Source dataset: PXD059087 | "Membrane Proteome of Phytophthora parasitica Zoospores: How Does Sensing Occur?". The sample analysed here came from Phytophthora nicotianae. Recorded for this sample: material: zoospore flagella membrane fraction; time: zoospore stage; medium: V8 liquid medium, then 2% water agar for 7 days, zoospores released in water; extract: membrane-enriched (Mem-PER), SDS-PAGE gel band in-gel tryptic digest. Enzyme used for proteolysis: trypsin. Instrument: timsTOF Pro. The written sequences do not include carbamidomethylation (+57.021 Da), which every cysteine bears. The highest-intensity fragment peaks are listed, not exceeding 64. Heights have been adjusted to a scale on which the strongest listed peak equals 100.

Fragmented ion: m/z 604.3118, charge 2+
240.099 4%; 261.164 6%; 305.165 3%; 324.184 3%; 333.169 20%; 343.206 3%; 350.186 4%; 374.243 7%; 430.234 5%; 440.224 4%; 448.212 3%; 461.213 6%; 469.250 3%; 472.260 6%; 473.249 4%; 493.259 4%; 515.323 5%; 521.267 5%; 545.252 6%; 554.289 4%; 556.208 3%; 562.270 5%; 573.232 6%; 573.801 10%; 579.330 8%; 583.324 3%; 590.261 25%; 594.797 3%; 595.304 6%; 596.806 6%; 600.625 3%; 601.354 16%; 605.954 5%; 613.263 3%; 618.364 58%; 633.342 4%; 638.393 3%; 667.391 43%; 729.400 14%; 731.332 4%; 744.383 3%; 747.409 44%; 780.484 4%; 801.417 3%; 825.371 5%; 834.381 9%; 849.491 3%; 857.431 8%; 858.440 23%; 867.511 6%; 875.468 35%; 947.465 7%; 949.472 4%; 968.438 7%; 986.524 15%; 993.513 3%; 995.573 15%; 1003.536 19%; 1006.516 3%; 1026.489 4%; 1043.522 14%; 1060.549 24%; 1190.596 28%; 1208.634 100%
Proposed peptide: FGQQEPFLNK, 0.99
Calculated monoisotopic mass: 1206.6033 Da
Intensity explained: 45%
Precursor neutral mass: 1206.609 Da
Residues whose order the peaks leave open: P6-F7, N9-K10
Interpreted peaks: 261.164 [internal-FL] | 305.165 [a3+] | 374.243 [y3+] | 461.213 [b4+] | 472.260 [internal-PFLN] | 493.259 [y8-H2O++] | 562.270 [a5+] | 573.232 [b5-NH3+] | 590.261 [b5+] | 595.304 [precursor-H2O++] | 618.364 [y5+] | 729.400 [y6-H2O+] | 747.409 [y6+] | 834.381 [b7+] | 858.440 [y7-NH3+] | 875.468 [y7+] | 947.465 [b8+] | 1003.536 [y8+] | 1043.522 [y9-NH3+] | 1060.549 [y9+]